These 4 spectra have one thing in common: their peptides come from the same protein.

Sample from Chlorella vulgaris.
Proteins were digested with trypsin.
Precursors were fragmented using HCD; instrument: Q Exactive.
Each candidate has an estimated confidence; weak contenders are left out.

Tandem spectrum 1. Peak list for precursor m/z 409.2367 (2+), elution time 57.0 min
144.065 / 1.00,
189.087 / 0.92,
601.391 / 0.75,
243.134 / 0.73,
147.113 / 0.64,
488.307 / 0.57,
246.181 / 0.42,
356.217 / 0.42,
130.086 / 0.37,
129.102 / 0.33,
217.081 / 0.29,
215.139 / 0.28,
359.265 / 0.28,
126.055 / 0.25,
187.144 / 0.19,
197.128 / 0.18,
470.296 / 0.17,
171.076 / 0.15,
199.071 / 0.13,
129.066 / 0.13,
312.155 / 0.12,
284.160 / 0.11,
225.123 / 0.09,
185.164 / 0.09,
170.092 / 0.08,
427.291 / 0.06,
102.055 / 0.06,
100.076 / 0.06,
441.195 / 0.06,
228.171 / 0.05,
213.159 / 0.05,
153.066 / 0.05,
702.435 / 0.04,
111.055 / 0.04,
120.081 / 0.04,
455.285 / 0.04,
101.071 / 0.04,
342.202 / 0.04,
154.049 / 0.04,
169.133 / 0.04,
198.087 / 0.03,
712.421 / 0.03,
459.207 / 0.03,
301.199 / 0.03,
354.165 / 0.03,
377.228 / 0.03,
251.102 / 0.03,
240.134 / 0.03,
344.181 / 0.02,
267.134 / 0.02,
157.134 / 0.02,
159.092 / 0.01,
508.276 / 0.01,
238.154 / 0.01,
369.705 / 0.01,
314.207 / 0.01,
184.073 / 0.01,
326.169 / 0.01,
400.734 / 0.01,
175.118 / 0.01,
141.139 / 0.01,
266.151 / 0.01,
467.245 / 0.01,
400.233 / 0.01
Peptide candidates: {"DTLELVK": "99%"}
Interpreted peaks:
102.055  Imm-E
129.102  y1-H2O
130.086  y1-NH3
147.113  y1
185.164  int(LV-CO)
187.144  int(TL-CO)
189.087  a2
197.128  int(TL-H2O)
199.071  b2-H2O
213.159  int(LV)
215.139  int(TL)
217.081  b2
225.123  int(LE-H2O)
228.171  y2-H2O
243.134  int(LE)
246.181  y2
301.199  y5++
312.155  b3-H2O
326.169  int(TLE-H2O)
342.202  int(ELV)
344.181  int(TLE)
356.217  int(LEL)
359.265  y3
400.233  precursor-H2O++
441.195  b4-H2O
455.285  int(LELV)
459.207  b4
470.296  y4-H2O
488.307  y4
601.391  y5
702.435  y6

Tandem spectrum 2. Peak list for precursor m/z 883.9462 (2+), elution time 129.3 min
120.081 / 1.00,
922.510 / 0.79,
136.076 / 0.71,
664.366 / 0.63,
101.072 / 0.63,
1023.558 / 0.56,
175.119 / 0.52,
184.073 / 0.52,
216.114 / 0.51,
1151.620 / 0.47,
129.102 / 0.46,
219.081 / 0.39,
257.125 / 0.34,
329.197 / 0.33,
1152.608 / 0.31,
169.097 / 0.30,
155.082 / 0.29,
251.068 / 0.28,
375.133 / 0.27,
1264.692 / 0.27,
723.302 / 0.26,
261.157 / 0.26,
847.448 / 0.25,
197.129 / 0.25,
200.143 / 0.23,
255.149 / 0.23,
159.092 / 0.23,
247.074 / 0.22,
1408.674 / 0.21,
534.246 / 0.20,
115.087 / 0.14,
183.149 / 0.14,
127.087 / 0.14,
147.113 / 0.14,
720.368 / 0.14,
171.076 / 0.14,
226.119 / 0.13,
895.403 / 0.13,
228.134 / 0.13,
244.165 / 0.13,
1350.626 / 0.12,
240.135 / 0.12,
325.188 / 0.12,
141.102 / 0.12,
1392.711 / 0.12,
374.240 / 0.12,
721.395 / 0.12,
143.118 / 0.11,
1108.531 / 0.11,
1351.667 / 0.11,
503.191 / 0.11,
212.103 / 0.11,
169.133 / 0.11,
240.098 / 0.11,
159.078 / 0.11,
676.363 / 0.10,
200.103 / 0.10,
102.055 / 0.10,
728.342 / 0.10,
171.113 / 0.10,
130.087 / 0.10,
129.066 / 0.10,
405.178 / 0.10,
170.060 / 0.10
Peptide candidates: {"DMQQLQTPLNFYLR": "99%"}
Interpreted peaks:
101.072  Imm-Q
120.081  Imm-F
136.076  Imm-Y
175.119  y1
219.081  a2
247.074  b2
325.188  int(PLN)
375.133  b3
503.191  b4
922.510  y7
1023.558  y8
1151.620  y9
1264.692  y10

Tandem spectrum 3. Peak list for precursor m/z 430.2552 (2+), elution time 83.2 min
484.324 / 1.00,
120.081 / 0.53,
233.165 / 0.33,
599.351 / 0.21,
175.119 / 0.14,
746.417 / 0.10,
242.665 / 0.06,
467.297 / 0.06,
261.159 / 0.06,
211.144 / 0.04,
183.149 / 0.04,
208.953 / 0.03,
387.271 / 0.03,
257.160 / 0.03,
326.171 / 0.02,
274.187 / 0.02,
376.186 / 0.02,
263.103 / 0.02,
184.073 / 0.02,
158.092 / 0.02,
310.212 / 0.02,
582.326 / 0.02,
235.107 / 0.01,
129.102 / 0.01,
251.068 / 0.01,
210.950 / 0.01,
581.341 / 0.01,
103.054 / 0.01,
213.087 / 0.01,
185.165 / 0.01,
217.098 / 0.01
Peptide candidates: {"LFDPLVR": "99%"}
Interpreted peaks:
120.081  Imm-F
158.092  y1-NH3
175.119  y1
183.149  int(PL-CO)
211.144  int(PL)
213.087  int(DP)
233.165  a2
235.107  int(FD-CO)
242.665  y4++
257.160  y2-NH3
261.159  b2
263.103  int(FD)
274.187  y2
310.212  int(PLV)
326.171  int(DPL)
376.186  b3
387.271  y3
467.297  y4-NH3
484.324  y4
581.341  y5-H2O
582.326  y5-NH3
599.351  y5
746.417  y6

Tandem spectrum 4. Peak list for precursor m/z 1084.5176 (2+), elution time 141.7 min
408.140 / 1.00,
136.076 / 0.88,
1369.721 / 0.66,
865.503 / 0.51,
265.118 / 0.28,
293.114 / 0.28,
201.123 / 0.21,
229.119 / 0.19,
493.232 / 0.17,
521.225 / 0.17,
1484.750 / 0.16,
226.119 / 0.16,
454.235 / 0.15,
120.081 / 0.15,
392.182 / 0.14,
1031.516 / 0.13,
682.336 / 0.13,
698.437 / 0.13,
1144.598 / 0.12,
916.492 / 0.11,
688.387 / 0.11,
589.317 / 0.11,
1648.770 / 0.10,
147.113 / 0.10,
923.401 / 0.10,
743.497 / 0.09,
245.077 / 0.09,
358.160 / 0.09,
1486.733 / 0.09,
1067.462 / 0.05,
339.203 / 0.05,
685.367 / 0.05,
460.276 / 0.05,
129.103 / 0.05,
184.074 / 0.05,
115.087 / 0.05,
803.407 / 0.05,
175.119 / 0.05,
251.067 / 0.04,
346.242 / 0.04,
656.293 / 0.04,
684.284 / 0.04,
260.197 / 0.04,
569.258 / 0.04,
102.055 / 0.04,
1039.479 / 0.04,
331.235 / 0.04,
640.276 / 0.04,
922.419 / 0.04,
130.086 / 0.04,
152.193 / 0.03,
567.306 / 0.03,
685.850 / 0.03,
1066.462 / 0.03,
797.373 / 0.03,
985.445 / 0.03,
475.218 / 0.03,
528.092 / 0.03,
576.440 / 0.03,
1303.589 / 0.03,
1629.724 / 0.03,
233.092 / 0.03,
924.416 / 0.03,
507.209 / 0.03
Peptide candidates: {"YEDLYDPQLDLDVEEALK": "99%"}
Interpreted peaks:
102.055  Imm-E
129.103  y1-H2O
130.086  y1-NH3
136.076  Imm-Y
147.113  y1
201.123  int(DL-CO)
226.119  int(PQ)
229.119  int(DL)
245.077  int(ED)
260.197  y2
265.118  a2
293.114  b2
331.235  y3
339.203  int(PQL)
358.160  int(EDL)
392.182  int(DLY)
408.140  b3
460.276  y4
493.232  a4
507.209  int(DLYD)
521.225  b4
589.317  y5
656.293  a5
682.336  int(PQLDLD)
684.284  b5
685.367  y12++
688.387  y6
803.407  y7
916.492  y8
1031.516  y9
1144.598  y10
1369.721  y12
1484.750  y13

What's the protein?
Cytochrome b-c1 complex subunit 7 (D9Q98_003500, A0A9D4TT02).

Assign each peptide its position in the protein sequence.
LFDPLVR (11-17), YEDLYDPQLDLDVEEALK (38-55), DMQQLQTPLNFYLR (85-98), DTLELVK (99-105).

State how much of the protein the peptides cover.
The protein has 125 residues and they cover 46 of them (37%).